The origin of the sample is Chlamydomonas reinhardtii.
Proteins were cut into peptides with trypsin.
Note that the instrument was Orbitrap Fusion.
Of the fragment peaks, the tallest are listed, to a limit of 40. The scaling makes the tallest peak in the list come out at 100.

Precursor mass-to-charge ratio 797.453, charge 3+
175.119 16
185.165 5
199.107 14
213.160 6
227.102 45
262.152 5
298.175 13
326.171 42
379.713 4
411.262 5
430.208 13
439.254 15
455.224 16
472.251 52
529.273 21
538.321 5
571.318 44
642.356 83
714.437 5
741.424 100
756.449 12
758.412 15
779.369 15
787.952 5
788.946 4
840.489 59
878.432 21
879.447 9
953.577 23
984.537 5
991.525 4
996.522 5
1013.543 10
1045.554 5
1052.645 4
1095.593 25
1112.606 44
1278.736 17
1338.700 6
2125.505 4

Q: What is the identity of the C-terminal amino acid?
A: Arginine, R.

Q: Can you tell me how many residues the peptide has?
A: Number of residues: 24.

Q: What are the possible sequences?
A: GGPFAVLNGSLVPEVLVVAVPAER (prob. 0.99)

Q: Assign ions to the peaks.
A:
| m/z | ion |
|---|---|
| 175.12 | y1+ |
| 472.25 | y4+ |
| 571.32 | y5+ |
| 741.42 | y7+ |
| 840.49 | y8+ |
| 953.58 | y9+ |
| 1052.65 | y10+ |
| 1278.74 | y12+ |
| 430.21 | b5+ |
| 529.27 | b6+ |
| 642.36 | b7+ |
| 1013.54 | b11+ |
| 1112.61 | b12+ |
| 1338.70 | b14+ |
| 455.22 | y4-NH3+ |
| 996.52 | b11-NH3+ |
| 185.17 | int. VL-CO |
| 199.11 | int. PE-CO |
| 213.16 | int. VL |
| 227.10 | int. PE |
| 326.17 | int. VPE |
| 439.25 | int. LVPE |
| 538.32 | int. PEVLV |

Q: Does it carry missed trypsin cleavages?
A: Missed cleavages: none.

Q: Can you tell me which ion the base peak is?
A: mz=741.424; ion=y7+; description=the last 7 residues (VAVPAER), charge 1+

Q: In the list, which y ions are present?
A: y1, y4, y5, y7, y8, y9, y10 and y12.